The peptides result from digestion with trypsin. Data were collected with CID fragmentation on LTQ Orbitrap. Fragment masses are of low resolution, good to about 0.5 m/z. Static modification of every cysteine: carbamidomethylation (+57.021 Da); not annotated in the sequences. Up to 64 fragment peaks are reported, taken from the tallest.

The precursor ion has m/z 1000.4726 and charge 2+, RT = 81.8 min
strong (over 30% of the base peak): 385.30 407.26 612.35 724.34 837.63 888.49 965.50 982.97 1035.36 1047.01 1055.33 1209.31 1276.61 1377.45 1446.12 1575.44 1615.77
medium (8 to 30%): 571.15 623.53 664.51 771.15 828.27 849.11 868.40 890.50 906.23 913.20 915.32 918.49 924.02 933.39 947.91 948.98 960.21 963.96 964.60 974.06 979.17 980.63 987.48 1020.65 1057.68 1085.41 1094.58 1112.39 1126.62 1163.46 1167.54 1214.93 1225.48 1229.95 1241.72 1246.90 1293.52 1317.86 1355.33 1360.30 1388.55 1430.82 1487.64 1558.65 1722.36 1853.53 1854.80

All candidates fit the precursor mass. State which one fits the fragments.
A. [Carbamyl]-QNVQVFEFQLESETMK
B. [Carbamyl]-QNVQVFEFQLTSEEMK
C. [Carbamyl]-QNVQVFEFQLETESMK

Answer: B ([Carbamyl]-QNVQVFEFQLTSEEMK).

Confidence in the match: very likely
Identified fragments: 612.35 b5+; 1276.61 b10+; 1615.77 y13+; 724.34 y6+; 407.26 y3+; 837.63 y7+; 888.49 b7+; 1035.36 b8+; 385.30 b3+; 965.50 y8+; 1388.55 y11+; 623.53 y5+; 915.32 y15++; 1112.39 y9+; 1241.72 y10+; 1487.64 y12+; 849.11 y14-H2O++; 1163.46 b9+; 1094.58 y9-H2O+